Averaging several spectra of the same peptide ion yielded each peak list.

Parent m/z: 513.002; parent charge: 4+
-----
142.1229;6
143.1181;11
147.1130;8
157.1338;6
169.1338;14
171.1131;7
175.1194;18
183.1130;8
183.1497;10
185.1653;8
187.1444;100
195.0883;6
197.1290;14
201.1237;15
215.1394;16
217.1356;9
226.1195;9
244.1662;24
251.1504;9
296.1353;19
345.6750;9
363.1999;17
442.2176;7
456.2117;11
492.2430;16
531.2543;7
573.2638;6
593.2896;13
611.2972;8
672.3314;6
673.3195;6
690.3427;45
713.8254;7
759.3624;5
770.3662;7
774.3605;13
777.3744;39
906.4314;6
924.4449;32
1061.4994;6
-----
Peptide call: TLTGHLAMYHFSPTETSR [almost certain, 99%]
Modified residues: none
Formula: C90H137N25O28S
Theoretical neutral mass: 2047.9786 Da
Intensity explained: 69%
Protein match: UDP-N-acetylglucosamine 2-epimerase (wecB, P27828)
Location: 136-153
Fragment matches: y1 = 175.1194, a2 = 187.1444, int. GH = 195.0883, b2-H2O = 197.1290, b2 = 215.1394, int. HL = 251.1504, int. TGH = 296.1353, y6++ = 345.6750, y3 = 363.1999, y4 = 492.2430, y9++ = 531.2543, y5 = 593.2896, y6-H2O = 672.3314, y6-NH3 = 673.3195, y6 = 690.3427, y12++ = 713.8254, y7-H2O = 759.3624, y13++ = 770.3662, y7 = 777.3744, y8-H2O = 906.4314, y8 = 924.4449, y9 = 1061.4994

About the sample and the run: organism=Escherichia coli. Fragmented using HCD.